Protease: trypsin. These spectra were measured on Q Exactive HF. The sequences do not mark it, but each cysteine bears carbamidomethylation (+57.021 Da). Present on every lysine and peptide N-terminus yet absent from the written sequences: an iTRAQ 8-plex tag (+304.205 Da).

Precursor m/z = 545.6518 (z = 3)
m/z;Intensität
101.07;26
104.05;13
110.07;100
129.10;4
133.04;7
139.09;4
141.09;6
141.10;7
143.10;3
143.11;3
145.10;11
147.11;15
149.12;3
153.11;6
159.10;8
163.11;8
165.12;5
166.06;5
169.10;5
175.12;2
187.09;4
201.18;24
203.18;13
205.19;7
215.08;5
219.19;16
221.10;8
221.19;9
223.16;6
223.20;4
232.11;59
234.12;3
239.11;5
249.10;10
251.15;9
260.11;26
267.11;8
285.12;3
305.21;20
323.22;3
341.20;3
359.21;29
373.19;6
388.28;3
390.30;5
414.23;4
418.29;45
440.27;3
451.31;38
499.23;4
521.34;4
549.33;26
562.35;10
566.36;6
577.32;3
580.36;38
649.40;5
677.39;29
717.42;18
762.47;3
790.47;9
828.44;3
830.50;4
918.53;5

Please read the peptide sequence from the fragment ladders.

The precursor m/z of 545.6518 at charge 3+ translates to a neutral mass of 1633.934 Da.

y ladder, read from the C-terminal end, beginning with water plus a proton (19.018):
y1 451.31: +432.29 = K(+304.21)
y2 580.36: +129.05 = E
y3 717.42: +137.06 = H
Interval from the last y ion to the full peptide (MH+): 917.52 = an unread stretch

Starting from a proton (1.007), the b series reads from the N-terminus:
b1 418.29: +417.28 = L/I with the terminal +304.21
b2 549.33: +131.04 = M
b3 677.39: +128.06 = Q
b4 790.47: +113.08 = L/I
b5 918.53: +128.06 = Q
End of the b ladder to MH+ - H2O: 698.40 = an unread stretch

Match: LMQLQHEK, calculated mass 1633.944 Da. The ladders do not distinguish L from I.

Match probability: 0.99
Fragment matches: H immonium 110.07, internal MQ-CO 232.11, b1 418.29, y1 451.31, y2 580.36, y3 2+ 359.21, b3 677.39, Q immonium 101.07, internal MQ 260.11, b2 549.33, intact tag 305.21, y3 717.42, M immonium 104.05, y2-H2O 562.35, internal HE-H2O 249.10, b4 790.47, internal HE 267.11, internal MQL 373.19, b5 918.53, a1 390.30, internal HE-CO 239.11, a3 649.40, y4-H2O 2+ 414.23, a2 521.34, a4 762.47, y4-NH3 828.44